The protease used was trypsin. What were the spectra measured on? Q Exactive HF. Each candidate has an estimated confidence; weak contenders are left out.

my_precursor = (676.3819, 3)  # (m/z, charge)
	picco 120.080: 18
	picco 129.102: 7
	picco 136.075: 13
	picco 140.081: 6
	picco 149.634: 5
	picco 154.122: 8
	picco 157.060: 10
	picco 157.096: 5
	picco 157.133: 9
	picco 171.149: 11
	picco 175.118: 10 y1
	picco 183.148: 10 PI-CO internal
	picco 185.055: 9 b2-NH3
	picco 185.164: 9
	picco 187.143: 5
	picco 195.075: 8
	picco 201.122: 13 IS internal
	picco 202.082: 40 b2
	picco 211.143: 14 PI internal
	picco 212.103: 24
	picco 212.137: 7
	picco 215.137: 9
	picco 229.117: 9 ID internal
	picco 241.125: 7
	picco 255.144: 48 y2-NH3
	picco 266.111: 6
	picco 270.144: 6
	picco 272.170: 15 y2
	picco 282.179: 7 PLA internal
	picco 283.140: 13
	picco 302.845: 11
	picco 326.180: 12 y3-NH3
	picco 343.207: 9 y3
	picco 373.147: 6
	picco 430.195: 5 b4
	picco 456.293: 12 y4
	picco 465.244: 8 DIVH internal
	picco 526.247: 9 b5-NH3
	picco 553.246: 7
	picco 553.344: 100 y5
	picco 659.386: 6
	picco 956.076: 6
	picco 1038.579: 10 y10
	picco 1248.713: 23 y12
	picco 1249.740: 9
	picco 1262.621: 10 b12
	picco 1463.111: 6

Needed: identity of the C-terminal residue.
Arginine [R].

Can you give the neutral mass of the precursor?
Multiplying (m/z − 1.00728) by 3 gives a neutral mass of 2026.124 Da.

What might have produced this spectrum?
* SNIDIVHPISGELVPLAPR (99%)